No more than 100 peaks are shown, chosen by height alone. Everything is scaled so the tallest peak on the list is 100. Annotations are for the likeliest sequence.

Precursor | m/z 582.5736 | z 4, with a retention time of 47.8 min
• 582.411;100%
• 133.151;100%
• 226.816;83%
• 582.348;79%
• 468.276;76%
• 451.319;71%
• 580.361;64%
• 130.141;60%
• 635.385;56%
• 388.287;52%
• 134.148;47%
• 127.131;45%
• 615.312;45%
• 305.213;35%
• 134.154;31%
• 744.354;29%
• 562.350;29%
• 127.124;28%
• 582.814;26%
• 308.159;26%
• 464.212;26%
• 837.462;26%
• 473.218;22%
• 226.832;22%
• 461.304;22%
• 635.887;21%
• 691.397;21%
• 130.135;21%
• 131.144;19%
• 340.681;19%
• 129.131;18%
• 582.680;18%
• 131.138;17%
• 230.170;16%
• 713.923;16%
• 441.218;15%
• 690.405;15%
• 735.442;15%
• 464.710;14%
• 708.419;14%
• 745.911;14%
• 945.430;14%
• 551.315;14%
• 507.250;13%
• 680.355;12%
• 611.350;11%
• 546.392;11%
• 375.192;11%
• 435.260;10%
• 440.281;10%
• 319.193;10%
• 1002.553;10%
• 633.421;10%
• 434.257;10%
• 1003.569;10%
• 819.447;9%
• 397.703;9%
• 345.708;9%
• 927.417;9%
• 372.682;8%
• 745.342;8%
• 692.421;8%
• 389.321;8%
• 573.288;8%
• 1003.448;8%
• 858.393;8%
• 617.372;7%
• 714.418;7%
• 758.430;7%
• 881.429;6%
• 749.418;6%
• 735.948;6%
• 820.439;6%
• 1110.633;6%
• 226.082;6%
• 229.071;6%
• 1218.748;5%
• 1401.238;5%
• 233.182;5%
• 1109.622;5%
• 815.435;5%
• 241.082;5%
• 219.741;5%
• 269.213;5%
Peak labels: 451.319 y1+ | 580.361 y2+ | 708.419 y3+ | 837.462 y4+ | 635.385 y5++ | 735.442 y7++ | 468.276 b1+ | 615.312 b2+ | 744.354 b3+ | 858.393 b4+ | 945.430 b5+ | 745.911 b7++ | 562.350 y2-H2O+ | 690.405 y3-H2O+ | 691.397 y3-NH3+ | 345.708 y3-H2O++ | 819.447 y4-H2O+ | 820.439 y4-NH3+ | 551.315 b2-CH4SO+ | 680.355 b3-CH4SO+ | 881.429 b5-CH4SO+ | 927.417 b5-H2O+ | 440.281 a1+ | 546.392 internal-LK(+304.21) | 633.421 internal-SLK(+304.21) | 305.213 intact tag | 127.124 tag reporter | 127.131 tag reporter | 129.131 tag reporter | 130.135 tag reporter | 130.141 tag reporter | 131.138 tag reporter | 131.144 tag reporter | 133.151 tag reporter | 134.148 tag reporter | 134.154 tag reporter | 635.887 y5++ isotope | 735.948 y7++ isotope
Putative peptide: (+304.21)-YM(+15.99)ENSLK(+304.21)EQEK(+304.21) (confidence 99%)
Mods: a TMTpro tag on the N-terminus, oxidation on M2, a TMTpro tag on K7 and a TMTpro tag on K11 | Chemical formula: C83[13C]21H170N18[15N]6O32S | Monoisotopic mass: 2326.2660 Da | Cleavages seen: 10 of 10

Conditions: Protease used: trypsin. For these measurements the instrument was Orbitrap Fusion Lumos.